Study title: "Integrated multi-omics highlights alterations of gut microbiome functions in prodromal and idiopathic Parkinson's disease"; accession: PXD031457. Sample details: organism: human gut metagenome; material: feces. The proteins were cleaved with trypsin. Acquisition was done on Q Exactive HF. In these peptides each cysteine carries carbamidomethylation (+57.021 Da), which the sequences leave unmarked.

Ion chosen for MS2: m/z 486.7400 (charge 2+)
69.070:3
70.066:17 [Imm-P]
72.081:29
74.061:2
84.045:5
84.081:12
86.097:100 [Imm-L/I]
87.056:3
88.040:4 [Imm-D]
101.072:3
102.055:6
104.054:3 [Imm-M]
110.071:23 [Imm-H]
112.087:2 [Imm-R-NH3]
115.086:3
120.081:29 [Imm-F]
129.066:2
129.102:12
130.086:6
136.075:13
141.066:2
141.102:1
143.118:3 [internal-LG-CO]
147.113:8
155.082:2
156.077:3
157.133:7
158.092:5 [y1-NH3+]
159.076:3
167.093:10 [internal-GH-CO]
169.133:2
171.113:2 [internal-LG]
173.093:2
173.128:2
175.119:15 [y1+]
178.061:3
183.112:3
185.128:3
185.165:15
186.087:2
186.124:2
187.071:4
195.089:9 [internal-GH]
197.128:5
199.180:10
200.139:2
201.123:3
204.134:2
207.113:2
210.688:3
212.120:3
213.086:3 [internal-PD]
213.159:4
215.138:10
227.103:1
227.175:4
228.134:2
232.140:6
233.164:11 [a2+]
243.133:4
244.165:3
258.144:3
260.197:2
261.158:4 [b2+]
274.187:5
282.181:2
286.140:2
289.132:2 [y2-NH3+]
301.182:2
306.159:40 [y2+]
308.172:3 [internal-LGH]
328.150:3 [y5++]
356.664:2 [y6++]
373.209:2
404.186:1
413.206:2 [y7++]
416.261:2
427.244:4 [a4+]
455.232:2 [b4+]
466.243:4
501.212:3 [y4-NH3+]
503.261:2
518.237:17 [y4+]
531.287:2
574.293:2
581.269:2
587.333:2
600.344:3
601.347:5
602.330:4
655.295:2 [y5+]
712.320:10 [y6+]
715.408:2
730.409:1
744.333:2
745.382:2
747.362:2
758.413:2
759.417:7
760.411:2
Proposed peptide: FLGHPDMR 85%; or FIGHPDMR 15%
These differ only by I and L, which have the same mass.
Mods: none
Monoisotopic mass: 971.4647 Da
Mass error: +0.7 ppm
Matched intensity: 53%